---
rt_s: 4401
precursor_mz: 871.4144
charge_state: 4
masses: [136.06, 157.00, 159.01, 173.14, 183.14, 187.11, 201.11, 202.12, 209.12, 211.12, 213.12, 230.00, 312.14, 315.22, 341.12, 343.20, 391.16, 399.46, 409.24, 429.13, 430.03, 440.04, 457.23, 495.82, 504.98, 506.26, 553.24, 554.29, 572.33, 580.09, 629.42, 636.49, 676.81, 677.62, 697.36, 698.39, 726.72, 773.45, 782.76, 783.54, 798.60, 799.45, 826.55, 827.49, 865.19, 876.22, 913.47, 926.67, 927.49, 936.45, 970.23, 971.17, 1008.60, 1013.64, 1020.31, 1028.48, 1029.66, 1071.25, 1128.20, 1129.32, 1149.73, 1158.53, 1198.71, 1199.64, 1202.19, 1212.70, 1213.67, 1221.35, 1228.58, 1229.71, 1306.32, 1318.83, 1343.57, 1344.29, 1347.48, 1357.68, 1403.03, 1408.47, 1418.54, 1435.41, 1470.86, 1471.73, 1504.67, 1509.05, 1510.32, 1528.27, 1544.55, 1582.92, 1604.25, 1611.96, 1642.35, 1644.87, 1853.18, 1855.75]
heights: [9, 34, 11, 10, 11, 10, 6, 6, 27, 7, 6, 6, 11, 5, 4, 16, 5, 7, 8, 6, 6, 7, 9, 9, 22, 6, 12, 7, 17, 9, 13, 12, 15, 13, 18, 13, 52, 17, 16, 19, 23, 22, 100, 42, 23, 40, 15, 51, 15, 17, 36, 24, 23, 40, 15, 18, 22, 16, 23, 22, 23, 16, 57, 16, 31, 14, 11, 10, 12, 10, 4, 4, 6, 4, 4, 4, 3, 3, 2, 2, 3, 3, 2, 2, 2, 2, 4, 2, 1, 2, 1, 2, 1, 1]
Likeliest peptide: RWPLMNDEGEDNSSTVSIVGRPVAVSCSYTGR
Estimated confidence: 99%
PTMs: none
Elemental formula: C146H232N44O51S2
Matched intensity: 41%
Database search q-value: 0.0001
Source protein: DmX-like protein 2 (Dmxl2, Q8BPN8)
Position in protein: 1051-1082
Taxon: Mus musculus
Neutral mass: 3481.628 Da
Matched peaks:
y7: 773.45
y13++: 676.81
y14++: 726.72
y16++: 826.55
y17++: 876.22
y18++: 926.67
y19++: 970.23
y20++: 1013.64
y22++: 1128.20
b2: 343.20
b3: 440.04
b4: 553.24
b6: 798.60
b7: 913.47
b7++: 457.23
b10: 1228.58
b11: 1343.57
b13: 1544.55
b24++: 1306.32
y1-H2O: 157.00
y24++ or b22++: 1221.35
imm. Y: 136.06
imm. W: 159.01
b10 iso1: 1229.71

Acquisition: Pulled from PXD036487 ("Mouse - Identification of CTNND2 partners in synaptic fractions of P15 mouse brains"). Taxon: Mus musculus. Proteolytic enzyme: trypsin. Measured on Orbitrap Fusion (HCD). Fragment masses are of low resolution, good to about 0.5 m/z.